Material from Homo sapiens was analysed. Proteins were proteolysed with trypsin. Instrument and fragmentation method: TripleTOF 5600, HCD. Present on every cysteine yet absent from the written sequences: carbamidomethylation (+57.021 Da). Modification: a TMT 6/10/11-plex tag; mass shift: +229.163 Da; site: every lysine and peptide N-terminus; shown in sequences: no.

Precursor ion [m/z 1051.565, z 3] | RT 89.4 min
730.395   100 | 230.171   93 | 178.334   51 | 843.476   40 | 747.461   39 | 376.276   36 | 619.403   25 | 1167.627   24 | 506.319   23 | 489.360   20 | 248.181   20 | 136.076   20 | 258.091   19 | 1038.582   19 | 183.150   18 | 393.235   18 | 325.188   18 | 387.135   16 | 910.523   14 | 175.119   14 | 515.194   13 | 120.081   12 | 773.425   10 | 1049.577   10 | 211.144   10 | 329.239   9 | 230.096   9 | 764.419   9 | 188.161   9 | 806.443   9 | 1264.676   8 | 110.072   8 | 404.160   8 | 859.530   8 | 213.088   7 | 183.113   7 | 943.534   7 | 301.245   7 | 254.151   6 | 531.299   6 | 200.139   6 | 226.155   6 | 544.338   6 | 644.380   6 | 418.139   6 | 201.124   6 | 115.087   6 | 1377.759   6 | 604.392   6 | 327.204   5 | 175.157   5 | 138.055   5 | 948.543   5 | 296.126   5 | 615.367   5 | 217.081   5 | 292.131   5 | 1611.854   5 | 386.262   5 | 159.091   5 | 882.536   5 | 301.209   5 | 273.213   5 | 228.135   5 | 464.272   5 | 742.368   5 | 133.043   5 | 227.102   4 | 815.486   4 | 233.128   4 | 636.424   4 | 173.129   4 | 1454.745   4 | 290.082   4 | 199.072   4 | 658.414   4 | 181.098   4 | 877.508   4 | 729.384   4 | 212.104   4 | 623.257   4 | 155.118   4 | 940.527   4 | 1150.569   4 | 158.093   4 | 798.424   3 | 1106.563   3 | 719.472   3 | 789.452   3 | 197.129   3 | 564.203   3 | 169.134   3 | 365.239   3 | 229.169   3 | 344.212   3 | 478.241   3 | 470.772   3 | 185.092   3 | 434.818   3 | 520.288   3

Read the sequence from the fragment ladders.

The uncharged mass of the precursor at m/z 1051.565 (3+) is 3151.673 Da.

y ions: C-terminus first, starting mass water plus a proton (19.018):
y1 376.276: +357.258 = K(+229.16)
y2 489.360: +113.084 = L/I
y3 604.392: +115.032 = D
y4 764.419: +160.027 = C(+57.02)
y5 877.508: +113.089 = L/I
y6 948.543: +71.035 = A
y7 1049.577: +101.034 = T
Taking the last y ion from MH+ leaves 2103.10 = a stretch that the mass alone does not identify

b ladder (N-terminus first), start = proton (1.007):
b1 393.235: +392.228 = Y with the terminal +229.16
b2 506.319: +113.084 = L/I
b3 619.403: +113.084 = L/I
b4 747.461: +128.058 = Q
b5 910.523: +163.062 = Y
b6 1038.582: +128.059 = Q
b7 1167.627: +129.045 = E
b8 1264.676: +97.049 = P
b9 1377.759: +113.083 = L/I

Between the cleavages of b 1377.759 and y 1049.577, by the precursor mass: 726.35 = a stretch that the mass alone does not identify

Putting the steps together: YLLQYQEPL<gap 726.35>TALCDLK. This is not a full sequence. L is written for L/I.

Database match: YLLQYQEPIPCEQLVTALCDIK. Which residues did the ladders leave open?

726.35 Da is PC[Carbamidomethyl]EQLV, whose residues add up to 726.337.
Peptide mass: 3151.670 Da (calculated).

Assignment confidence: 99%
What each peak is:
133.043 Imm-C(cam)
136.076 Imm-Y
230.171 whole tag
365.239 a(1)
376.276 y(1)
387.135 int(PCE)
393.235 b(1)
418.139 int(CEQ)
489.360 y(2)
506.319 b(2)
515.194 int(PCEQ)
604.392 y(3)
619.403 b(3)
747.461 b(4)
764.419 y(4)
877.508 y(5)
910.523 b(5)
948.543 y(6)
1038.582 b(6)
1049.577 y(7)
1167.627 b(7)
1264.676 b(8)
1377.759 b(9)